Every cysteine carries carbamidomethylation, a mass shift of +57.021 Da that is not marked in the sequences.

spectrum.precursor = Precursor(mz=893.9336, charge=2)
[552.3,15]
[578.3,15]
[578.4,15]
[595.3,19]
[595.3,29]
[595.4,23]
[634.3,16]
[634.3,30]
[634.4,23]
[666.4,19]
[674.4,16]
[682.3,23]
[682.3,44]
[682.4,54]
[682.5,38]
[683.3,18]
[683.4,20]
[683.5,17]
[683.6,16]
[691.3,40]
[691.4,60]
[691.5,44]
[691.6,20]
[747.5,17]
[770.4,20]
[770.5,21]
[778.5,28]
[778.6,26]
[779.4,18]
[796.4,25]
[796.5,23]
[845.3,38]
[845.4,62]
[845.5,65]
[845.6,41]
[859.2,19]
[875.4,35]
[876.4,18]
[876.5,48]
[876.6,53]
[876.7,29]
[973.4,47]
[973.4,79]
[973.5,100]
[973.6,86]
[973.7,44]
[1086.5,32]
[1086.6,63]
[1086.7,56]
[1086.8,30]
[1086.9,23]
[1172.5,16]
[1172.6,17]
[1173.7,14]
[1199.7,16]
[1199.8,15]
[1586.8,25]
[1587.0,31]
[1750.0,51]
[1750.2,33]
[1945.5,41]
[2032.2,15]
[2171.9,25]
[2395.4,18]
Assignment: SIGTNDLIQYSFASDR (good)
Modifications: none; Elemental formula: C77H119N21O28; Monoisotopic mass: 1785.8533 Da; Mass error: -0.4 ppm; Matched intensity: 19%; Neutral mass: 1785.853 Da; Termini: one end was not made by the enzyme; Order taken from the database: S1-I2, G3-D6, F12-R16
Fragment ions: 578.3 is y5-NH3, 595.3 is y5, 682.4 is y6, 796.4 is b8-H2O, 845.5 is y7, 973.5 is y8, 1086.6 is y9, 1199.7 is y10, 1587.0 is y14

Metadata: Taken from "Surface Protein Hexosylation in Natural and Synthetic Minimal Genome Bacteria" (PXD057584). Species listed for the study: Mycoplasmoides genitalium G37 and Mycoplasma mycoides subsp. capri str. GM12. The study tests whether the surface protein hexosylation system, which uses hexoses cleaved from exogenous oligosaccharides, is conserved in minimal-genome mycoplasmas, including the synthetic minimal bacterium JCVI-Syn3A. Membrane-enriched proteins were digested and analysed by LC-MS/MS to find hexosylated peptides and sites. Recorded for this sample: strain: JCVI-Syn3A; material: membrane-enriched cell fraction; genotype: synthetic minimal genome; medium: SP4 medium with 3 mg/mL maltose; time: stationary phase; extract: trypsin/Lys-C digest, C18 cleanup. Digestion protease: trypsin. Instrument = LTQ Orbitrap Velos Pro. Fragment tolerance: 0.5 m/z.